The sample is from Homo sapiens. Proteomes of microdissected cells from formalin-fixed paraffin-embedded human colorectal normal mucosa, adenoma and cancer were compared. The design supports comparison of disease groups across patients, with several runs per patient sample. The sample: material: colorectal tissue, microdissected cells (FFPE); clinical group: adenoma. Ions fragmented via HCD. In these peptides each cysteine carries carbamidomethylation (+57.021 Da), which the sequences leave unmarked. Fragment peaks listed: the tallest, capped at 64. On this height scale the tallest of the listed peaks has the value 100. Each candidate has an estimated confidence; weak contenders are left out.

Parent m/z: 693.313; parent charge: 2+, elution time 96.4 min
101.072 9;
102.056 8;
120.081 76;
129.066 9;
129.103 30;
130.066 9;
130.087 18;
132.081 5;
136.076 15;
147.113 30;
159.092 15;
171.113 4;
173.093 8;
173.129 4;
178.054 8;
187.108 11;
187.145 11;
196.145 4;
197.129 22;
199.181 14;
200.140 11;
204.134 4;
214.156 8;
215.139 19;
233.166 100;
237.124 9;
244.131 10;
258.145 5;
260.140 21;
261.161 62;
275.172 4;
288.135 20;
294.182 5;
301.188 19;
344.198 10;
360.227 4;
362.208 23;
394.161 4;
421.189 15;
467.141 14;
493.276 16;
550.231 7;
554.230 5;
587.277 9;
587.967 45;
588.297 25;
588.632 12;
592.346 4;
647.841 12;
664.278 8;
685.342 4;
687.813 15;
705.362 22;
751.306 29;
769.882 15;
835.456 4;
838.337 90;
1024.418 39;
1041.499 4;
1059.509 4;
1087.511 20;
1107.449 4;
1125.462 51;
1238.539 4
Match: FLTWSSNECNK
Confidence in the match: 0.99
Mods: only the fixed ones
Molecular formula: C60H88N16O20S
Calculated monoisotopic mass: 1384.6082 Da
Share of listed intensity explained: 65%
Cleavages seen: 10 of 10
Source protein: Regenerating islet-derived protein 4 (REG4, Q9BYZ8)
Organism: Homo sapiens
Annotated peaks:
101.072 9 <n/a>;
102.056 8 <immonium E>;
120.081 76 <immonium F>;
129.066 9 <n/a>;
129.103 30 <y1-18>;
130.066 9 <n/a>;
130.087 18 <y1-17>;
132.081 5 <n/a>;
136.076 15 <n/a>;
147.113 30 <y1>;
159.092 15 <immonium W>;
171.113 4 <n/a>;
173.093 8 <n/a>;
173.129 4 <n/a>;
178.054 8 <n/a>;
187.108 11 <n/a>;
187.145 11 <int. LT-28>;
196.145 4 <n/a>;
197.129 22 <int. LT-18>;
199.181 14 <n/a>;
200.140 11 <n/a>;
204.134 4 <n/a>;
214.156 8 <n/a>;
215.139 19 <int. LT>;
233.166 100 <a2>;
237.124 9 <n/a>;
244.131 10 <y2-17>;
258.145 5 <n/a>;
260.140 21 <int. TW-28>;
261.161 62 <b2>;
275.172 4 <n/a>;
288.135 20 <int. TW>;
294.182 5 <n/a>;
301.188 19 <n/a>;
344.198 10 <b3-18>;
360.227 4 <n/a>;
362.208 23 <b3>;
394.161 4 <n/a>;
421.189 15 <y3>;
467.141 14 <n/a>;
493.276 16 <n/a>;
550.231 7 <y4>;
554.230 5 <y9-18(2+)>;
587.277 9 <n/a>;
587.967 45 <n/a>;
588.297 25 <n/a>;
588.632 12 <n/a>;
592.346 4 <n/a>;
647.841 12 <n/a>;
664.278 8 <y5>;
685.342 4 <n/a>;
687.813 15 <n/a>;
705.362 22 <n/a>;
751.306 29 <y6>;
769.882 15 <n/a>;
835.456 4 <n/a>;
838.337 90 <y7>;
1024.418 39 <y8>;
1041.499 4 <n/a>;
1059.509 4 <n/a>;
1087.511 20 <n/a>;
1107.449 4 <b9-18>;
1125.462 51 <b9>;
1238.539 4 <y10>